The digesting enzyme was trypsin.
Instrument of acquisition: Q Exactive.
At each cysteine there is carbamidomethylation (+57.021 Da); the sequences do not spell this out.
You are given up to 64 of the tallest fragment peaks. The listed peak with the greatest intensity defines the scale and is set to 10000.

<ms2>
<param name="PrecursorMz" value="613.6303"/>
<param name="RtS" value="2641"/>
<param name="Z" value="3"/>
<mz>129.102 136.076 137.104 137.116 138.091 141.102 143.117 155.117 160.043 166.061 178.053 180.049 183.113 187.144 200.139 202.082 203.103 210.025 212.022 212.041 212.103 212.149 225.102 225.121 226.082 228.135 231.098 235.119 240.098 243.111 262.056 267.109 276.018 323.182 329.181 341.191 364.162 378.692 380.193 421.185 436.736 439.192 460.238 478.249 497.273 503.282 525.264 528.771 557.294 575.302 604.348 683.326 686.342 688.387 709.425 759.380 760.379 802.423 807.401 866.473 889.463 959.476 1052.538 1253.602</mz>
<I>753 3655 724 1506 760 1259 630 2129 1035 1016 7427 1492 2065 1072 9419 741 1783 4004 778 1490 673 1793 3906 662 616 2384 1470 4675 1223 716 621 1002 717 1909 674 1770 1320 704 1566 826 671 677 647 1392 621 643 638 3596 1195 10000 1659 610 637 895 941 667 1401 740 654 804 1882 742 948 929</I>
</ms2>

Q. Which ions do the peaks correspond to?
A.
y2 +GK(+8.01) 212.149
y3 +E 341.191
y4 +H 478.249
y5 +P 575.302
y6 +I 688.387
y7 +N 802.423
y8 +S 889.463
y9 +Y 1052.538
y11 +NS 1253.602
b2 +NL 228.135
b3 +T 329.181
y1-H2O 137.116
y3-H2O 323.182
y4-H2O 460.238
y5-H2O 557.294
a2 200.139
int(PHE) 364.162
int(PHEG) 421.185
Y immonium 136.076

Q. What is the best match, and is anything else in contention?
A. NLTEQNSYSNIPHEGK(+8.01)
Estimated confidence: 99%

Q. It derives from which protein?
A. Constitutive coactivator of PPAR-gamma-like protein 1 (FAM120A, Q9NZB2), residues 411 to 426; number of other genes with the same peptide: 1.

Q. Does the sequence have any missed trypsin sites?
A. The peptide contains none.

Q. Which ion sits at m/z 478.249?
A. At m/z 478.249: y4, corresponding to the last 4 residues (HEGK), charge 1+.

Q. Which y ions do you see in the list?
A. y2, y3, y4, y5, y6, y7, y8, y9 and y11.